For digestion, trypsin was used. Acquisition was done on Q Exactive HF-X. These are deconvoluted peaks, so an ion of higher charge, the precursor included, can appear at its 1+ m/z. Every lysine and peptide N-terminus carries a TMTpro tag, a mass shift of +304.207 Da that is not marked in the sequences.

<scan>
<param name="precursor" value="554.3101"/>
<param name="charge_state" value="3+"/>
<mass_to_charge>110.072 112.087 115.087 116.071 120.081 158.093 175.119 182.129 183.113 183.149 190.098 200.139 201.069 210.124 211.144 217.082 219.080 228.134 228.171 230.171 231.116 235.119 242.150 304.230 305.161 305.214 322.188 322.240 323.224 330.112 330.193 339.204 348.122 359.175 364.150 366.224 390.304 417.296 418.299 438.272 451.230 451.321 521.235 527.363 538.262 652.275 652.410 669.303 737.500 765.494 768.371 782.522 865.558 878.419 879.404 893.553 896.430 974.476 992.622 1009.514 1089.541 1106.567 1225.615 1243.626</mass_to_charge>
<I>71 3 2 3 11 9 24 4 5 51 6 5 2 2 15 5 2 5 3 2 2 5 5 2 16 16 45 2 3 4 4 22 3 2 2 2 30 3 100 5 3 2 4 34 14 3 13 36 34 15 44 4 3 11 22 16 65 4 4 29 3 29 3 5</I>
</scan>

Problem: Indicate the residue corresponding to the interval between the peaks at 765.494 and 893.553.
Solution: The gap comes to 128.059. The residue that fits is glutamine (Q), residue mass 128.059.

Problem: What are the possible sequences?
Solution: IHPLQVMSEFR
How sure: firm

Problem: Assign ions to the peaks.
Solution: Imm-H at 110.072; Imm-R-NH3 at 112.087; Imm-F at 120.081; y1-NH3 at 158.093; y1 at 175.119; int PL-CO at 183.149; int QV-CO at 200.139; int MS-H2O at 201.069; int PL at 211.144; int SE at 217.082; int MS at 219.080; int QV at 228.134; int VM at 231.116; int HP at 235.119; int LQ at 242.150; y2-NH3 at 305.161; intact tag at 305.214; y2 at 322.188; int MSE-H2O at 330.112; int PLQ at 339.204; int MSE at 348.122; int QVM at 359.175; int SEF at 364.150; a1 at 390.304; b1 at 418.299; b5-H2O++ at 438.272; y3 at 451.230; y4-NH3 at 521.235; a2 at 527.363; y4 at 538.262; y5-NH3 at 652.275; b3 at 652.410; y5 at 669.303; a4 at 737.500; b4 at 765.494; y6 at 768.371; a5 at 865.558; y7-H2O at 878.419; y7-NH3 at 879.404; b5 at 893.553; y7 at 896.430; b6 at 992.622; y8 at 1009.514; y9-NH3 at 1089.541; y9 at 1106.567; y10-H2O at 1225.615; y10 at 1243.626